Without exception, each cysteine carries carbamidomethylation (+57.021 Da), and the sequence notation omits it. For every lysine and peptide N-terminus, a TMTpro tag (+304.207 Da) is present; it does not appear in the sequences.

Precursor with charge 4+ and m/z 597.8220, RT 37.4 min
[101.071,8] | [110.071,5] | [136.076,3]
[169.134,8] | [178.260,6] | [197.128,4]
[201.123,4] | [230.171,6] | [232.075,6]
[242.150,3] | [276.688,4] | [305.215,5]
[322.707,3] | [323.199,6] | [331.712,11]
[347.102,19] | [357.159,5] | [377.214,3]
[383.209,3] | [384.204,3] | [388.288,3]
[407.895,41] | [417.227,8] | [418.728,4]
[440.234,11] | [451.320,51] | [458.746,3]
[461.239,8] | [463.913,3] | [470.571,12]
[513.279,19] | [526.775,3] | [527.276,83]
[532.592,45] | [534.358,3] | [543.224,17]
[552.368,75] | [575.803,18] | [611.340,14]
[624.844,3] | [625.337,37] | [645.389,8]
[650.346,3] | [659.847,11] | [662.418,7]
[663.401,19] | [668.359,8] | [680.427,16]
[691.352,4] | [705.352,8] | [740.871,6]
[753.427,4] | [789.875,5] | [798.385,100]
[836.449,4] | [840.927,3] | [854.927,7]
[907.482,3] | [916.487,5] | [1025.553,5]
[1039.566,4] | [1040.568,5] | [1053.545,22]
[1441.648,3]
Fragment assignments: 798.385 [b10^2] | 527.276 [b5^2] | 552.368 [y2] | 451.320 [y1] | 532.592 [b10^3] | 625.337 [b7^2] | 1053.545 [b5] | 663.401 [y3-17] | 347.102 [int(CAD)] | 575.803 [b6^2] | 543.224 [int(PVCAD)] | 680.427 [y3] | 470.571 [b8^3] | 659.847 [y9-17^2] | 331.712 [y3-18^2] | 705.352 [b8^2] | 101.071 [imm. Q] | 417.227 [b7^3] | 169.134 [int(PV-28)] | 662.418 [y3-18] | 854.927 [b11^2] | 740.871 [b9^2] | 232.075 [int(CA)] | 916.487 [b4] | 357.159 [int(PVC)] | 305.215 [cleaved tag] | 789.875 [b10-17^2] | 1025.553 [a5] | 110.071 [imm. H] | 276.688 [y2^2] | 197.128 [int(PV)] | 753.427 [b3] | 458.746 [b4^2] | 136.076 [imm. Y] | 377.214 [b3^2] | 242.150 [int(LQ)] | 534.358 [y2-18] | 384.204 [b6^3]
Peptide call: RYEYHPVCADLQTK (firm, 99%)
Mods: only the fixed ones
Explained intensity: 78%
Taxon: Mus musculus
Order not shown by the fragments: R1-E3

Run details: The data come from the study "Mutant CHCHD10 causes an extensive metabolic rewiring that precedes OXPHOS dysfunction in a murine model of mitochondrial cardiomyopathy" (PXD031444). This sample is of Mus musculus origin. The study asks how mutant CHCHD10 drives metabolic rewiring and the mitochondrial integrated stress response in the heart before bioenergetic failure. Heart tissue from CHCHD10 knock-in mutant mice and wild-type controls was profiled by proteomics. Experimental condition: material: heart. The digestion used trypsin. The mass spectrometer used was Orbitrap Fusion Lumos, with HCD as the fragmentation method.